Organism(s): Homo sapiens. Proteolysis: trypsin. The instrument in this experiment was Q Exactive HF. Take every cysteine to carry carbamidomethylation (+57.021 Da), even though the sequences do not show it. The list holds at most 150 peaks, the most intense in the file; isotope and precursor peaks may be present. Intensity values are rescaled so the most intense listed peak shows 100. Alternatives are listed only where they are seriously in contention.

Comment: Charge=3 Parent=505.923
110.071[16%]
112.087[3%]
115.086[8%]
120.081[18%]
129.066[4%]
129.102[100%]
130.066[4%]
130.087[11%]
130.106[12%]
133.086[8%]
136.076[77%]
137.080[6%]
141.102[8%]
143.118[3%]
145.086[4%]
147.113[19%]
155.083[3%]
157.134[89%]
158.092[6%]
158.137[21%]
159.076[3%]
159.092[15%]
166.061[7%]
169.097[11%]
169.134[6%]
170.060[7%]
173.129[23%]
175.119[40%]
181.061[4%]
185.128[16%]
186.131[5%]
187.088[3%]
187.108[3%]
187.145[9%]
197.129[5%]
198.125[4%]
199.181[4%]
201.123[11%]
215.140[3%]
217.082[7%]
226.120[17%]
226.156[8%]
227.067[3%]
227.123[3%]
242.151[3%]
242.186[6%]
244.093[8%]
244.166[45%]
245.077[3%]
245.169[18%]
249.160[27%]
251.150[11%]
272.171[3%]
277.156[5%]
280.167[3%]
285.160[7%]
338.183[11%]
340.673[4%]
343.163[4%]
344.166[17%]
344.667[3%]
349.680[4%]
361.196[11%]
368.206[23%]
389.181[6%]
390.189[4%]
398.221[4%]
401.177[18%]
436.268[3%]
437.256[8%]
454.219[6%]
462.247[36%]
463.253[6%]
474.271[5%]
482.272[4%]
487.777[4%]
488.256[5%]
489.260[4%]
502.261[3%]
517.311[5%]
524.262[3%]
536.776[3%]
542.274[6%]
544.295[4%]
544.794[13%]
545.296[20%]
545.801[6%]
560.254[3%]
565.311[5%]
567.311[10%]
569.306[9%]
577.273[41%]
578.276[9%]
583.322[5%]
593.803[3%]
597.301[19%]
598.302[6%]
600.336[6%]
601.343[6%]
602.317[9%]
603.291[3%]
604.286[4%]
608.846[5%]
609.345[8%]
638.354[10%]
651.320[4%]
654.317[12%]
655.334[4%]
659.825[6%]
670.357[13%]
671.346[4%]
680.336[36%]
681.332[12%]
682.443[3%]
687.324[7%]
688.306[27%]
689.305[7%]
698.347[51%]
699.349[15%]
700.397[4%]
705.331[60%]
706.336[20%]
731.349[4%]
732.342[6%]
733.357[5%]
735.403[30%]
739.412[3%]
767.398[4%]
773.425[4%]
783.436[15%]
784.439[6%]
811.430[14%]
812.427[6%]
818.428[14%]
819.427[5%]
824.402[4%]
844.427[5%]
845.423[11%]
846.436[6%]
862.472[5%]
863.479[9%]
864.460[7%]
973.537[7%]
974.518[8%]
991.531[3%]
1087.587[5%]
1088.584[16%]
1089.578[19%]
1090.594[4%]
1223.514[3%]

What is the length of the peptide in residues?
12 residues.

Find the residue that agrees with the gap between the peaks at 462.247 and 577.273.
They sit 115.026 apart, and that matches aspartate (D) (residue mass 115.027).

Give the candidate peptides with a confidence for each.
DERPVTIQDTWR (99%)

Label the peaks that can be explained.
705.331 y5; 698.347 b6; 577.273 y4; 175.119 y1; 680.336 b6-H2O; 462.247 y3; 688.306 y5-NH3; 706.336 y5 M+1; 597.301 b5; 401.177 b3; 159.092 Imm-W; 783.436 a7; 699.349 b6 M+1; 811.430 b7; 670.357 a6; 361.196 y2; 569.306 a5; 578.276 y4 M+1; 689.305 y5-NH3 M+1; 217.082 a2; 687.324 y5-H2O; 598.302 b5 M+1; 784.439 a7 M+1; 812.427 b7 M+1; 158.092 y1-NH3; 463.253 y3 M+1; 349.680 b6^2; 482.272 int(ERPV); 340.673 b6-H2O^2; 112.087 Imm-R-NH3; 245.077 b2; 227.067 b2-H2O

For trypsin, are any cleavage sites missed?
Zero missed sites.